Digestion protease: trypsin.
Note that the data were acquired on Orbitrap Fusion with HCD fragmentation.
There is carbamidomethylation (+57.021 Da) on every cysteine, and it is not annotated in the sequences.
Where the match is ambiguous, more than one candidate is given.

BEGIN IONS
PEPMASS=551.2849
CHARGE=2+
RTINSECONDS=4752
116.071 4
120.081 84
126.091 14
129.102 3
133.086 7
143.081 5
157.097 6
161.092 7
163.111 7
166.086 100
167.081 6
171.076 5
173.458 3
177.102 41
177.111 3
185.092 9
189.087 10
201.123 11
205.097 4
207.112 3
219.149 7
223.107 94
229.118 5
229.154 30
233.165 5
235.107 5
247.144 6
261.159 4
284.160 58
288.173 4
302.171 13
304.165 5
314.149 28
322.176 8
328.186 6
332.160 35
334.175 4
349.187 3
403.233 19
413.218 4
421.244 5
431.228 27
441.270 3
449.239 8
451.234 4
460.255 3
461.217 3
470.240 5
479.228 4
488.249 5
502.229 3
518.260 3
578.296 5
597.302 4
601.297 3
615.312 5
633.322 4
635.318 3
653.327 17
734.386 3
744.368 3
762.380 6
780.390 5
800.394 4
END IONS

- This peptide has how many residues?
  Number of residues: 10.

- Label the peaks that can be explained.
  166.09 [y1+]; 223.11 [y2+]; 322.18 [y3+]; 653.33 [y6+]; 800.39 [y7+]; 189.09 [b2+]; 302.17 [b3+]; 449.24 [b4+]; 633.32 [b6+]; 780.39 [b7+]; 205.10 [y2-H2O+]; 304.17 [y3-H2O+]; 451.23 [y4-H2O+]; 635.32 [y6-H2O+]; 171.08 [b2-H2O+]; 284.16 [b3-H2O+]; 431.23 [b4-H2O+]; 615.31 [b6-H2O+]; 762.38 [b7-H2O+]; 161.09 [a2+]; 421.24 [a4+]; 129.10 [internal-VG-CO]; 157.10 [internal-VG]; 167.08 [internal-PS-H2O]; 185.09 [internal-PS]; 207.11 [internal-SF-CO]; 219.15 [internal-FV-CO]; 233.17 [internal-IF-CO]; 235.11 [internal-SF]; 247.14 [internal-FV]; 261.16 [internal-IF]; 314.15 [internal-FPS-H2O]; 332.16 [internal-FPS]; 334.18 [internal-SFV]; 479.23 [internal-FPSF]; 488.25 [internal-PSFVG]; 120.08 [immonium F]

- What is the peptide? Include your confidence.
  #1 STIFPSFVGF (0.99)

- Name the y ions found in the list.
  y1, y2, y3, y6 and y7.

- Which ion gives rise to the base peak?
  m/z: 166.086 | Ion: y1+ | Description: the last residue (F), charge 1+